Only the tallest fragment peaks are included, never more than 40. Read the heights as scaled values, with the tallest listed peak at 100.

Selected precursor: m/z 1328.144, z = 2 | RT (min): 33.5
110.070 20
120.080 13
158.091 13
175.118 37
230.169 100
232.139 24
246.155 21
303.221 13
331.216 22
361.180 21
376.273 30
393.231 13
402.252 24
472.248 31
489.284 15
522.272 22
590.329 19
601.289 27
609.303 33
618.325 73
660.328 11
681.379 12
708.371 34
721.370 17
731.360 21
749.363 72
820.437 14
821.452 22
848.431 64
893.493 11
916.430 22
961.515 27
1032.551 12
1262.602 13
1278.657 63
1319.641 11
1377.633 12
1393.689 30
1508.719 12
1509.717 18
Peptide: [+229.1629]-TASEMVLADDN[+0.9840]FSTIVAAVEEGR - 0.99
PTMs: a TMT 6/10/11-plex tag on the N-terminus and deamidation on N11
Chemical formula: C110[13C]4H184N27[15N]O42S
Peaks accounted for: intact tag (230.169); b4 (618.325); b5 (749.363); b6 (848.431); y12 (1278.657); y1 (175.118); y13 (1393.689); b7 (961.515); b2 (402.252); y2 (232.139); b1 (331.216); y3 (361.180); y7 (731.360); a4 (590.329); y14 M+1 (1509.717); a5 (721.370); b3 (489.284); a6 (820.437); b10 (1262.602); y1-17 (158.091); imm(F) (120.080); a1 (303.221); b8 (1032.551); b11 (1377.633); y14 (1508.719); prec-17^2+ (1319.641); y6 (660.328)

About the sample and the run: Digestion: trypsin. Fragmentation technique: HCD.